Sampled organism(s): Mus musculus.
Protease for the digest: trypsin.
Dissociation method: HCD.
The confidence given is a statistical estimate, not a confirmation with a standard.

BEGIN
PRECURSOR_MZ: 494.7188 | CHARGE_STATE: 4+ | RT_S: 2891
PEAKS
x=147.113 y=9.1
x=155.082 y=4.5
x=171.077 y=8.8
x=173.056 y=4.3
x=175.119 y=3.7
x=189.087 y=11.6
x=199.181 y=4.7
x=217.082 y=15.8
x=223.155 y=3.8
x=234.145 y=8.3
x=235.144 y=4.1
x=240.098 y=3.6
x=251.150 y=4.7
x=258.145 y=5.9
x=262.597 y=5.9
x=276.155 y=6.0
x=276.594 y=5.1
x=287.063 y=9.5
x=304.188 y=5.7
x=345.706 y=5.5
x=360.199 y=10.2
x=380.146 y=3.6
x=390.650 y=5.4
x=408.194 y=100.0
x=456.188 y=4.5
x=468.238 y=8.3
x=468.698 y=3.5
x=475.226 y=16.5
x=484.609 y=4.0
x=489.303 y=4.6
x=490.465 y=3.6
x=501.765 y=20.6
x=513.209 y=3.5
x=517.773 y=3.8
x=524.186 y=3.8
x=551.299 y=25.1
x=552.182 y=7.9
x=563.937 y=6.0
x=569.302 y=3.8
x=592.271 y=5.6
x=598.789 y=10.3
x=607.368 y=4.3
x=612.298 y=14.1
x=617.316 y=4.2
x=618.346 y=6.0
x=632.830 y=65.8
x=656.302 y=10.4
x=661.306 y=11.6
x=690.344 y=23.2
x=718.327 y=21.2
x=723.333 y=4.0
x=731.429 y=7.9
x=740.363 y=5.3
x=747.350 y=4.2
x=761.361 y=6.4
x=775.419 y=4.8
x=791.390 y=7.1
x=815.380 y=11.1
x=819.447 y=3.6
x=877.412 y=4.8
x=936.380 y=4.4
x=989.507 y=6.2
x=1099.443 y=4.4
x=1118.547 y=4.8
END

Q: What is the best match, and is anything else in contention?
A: C[Methylthio]HAGHLN[Deamidated]GVYHQGGTYSK [99%]

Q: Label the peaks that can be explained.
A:
ion	m/z
y1	147.113
y2	234.145
b5²⁺	276.594
b2	287.063
b7²⁺	390.650
b9²⁺	468.698
prec-NH3⁴⁺	490.465
a5	524.186
b5	552.182
y16³⁺	563.937
y11²⁺	598.789
y6	612.298
y12²⁺	656.302
y7-NH3	723.333
y7	740.363
y8	877.412
b9	936.380
b10	1099.443

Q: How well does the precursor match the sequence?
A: The calculated m/z equals 494.7189; accordingly, the error equals -0.2 ppm.

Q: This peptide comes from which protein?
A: Fibrinogen gamma chain (Fgg, Q8VCM7), residues 364 to 381.

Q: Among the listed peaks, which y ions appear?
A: y1, y2, y6, y7, y8, y11, y12 and y16.